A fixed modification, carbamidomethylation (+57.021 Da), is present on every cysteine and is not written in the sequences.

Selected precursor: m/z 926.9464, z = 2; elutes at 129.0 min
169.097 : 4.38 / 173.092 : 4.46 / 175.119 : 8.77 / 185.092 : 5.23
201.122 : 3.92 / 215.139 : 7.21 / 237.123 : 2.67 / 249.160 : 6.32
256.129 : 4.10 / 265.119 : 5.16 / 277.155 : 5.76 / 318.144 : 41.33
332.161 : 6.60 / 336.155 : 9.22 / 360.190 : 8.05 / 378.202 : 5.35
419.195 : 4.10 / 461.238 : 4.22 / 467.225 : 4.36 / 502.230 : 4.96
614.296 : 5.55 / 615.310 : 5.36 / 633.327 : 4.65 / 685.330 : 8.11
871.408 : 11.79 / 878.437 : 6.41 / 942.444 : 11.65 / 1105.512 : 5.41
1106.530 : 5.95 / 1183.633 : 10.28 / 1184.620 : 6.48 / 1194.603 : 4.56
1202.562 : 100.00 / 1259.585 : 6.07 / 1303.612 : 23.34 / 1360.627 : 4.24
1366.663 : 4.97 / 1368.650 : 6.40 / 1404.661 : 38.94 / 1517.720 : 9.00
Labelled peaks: b_2 (173.09), y_1 (175.12), int(LT) (215.14), int(TY-CO) (237.12), int(YL-CO) (249.16), int(TY) (265.12), int(YL) (277.16), b_3-H2O (318.14), int(PYA) (332.16), b_3 (336.16), int(TYL-H2O) (360.19), int(TYL) (378.20), y_3 (467.23), y_4 (614.30), b_6-H2O (633.33), y_5 (685.33), y_6 (871.41), y_7 (942.44), y_8 (1105.51), y_9 (1202.56), y_10 (1303.61), b_12-H2O (1368.65), y_11 (1404.66)
Best match: ATYLTTPYAWAFYER
Confidence in the match: confident, 99%
Mods: none
Monoisotopic mass: 1851.8832 Da
Precursor error: -2.7 ppm
Intensity explained: 78%
Bonds covered: 12 of 14
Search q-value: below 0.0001
Protein match: Penicillin acylase (B9G79_07640, A0A1Z3N7J9)
Protein's organism: Bdellovibrio bacteriovorus
Neutral mass: 1851.878 Da
Stretches of unproven order: A1-T2, Y13-E14

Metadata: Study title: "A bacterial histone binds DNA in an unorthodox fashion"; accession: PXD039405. Conditions of this sample: organism: Bdellovibrio bacteriovorus; material: cells; extract: whole cell extract; method: Q Exactive, HCD, 120 min gradient. The digestion used trypsin. Tandem mass spectra were obtained by HCD.